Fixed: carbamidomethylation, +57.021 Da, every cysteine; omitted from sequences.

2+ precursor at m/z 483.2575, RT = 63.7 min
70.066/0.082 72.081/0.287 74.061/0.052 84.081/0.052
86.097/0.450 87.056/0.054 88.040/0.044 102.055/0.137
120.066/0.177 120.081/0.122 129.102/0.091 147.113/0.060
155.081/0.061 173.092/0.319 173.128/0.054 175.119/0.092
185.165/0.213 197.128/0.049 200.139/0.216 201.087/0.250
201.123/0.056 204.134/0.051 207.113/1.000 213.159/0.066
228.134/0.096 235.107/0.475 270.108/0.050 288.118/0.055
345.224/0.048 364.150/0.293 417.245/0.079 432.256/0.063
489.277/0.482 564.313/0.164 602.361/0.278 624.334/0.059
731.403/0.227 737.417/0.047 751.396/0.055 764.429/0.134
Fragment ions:
mz,ion
175.119,y1
345.224,y3
432.256,y4
489.277,y5
602.361,y6
731.403,y7
235.107,b2
364.150,b3
207.113,a2
86.097,L/I immonium
102.055,E immonium
120.081,F immonium
Rank 1: SFEIGSGLR (99%)
Mods: none; Theoretical neutral mass: 964.4978 Da; Matched intensity: 55%; Backbone bonds with an ion: 6 of 8; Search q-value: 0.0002; Observed mass: 964.500 Da; Order not shown by the fragments: S1-F2, G7-L8

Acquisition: The biological source of the sample is Cryptococcus neoformans VNI. Sample conditions: strain: clinical isolate 2807 (VNI); material: cytoplasmic protein extract of yeast cells; medium: minimal medium. Protein cleavage by trypsin. What were the spectra measured on? Q Exactive HF.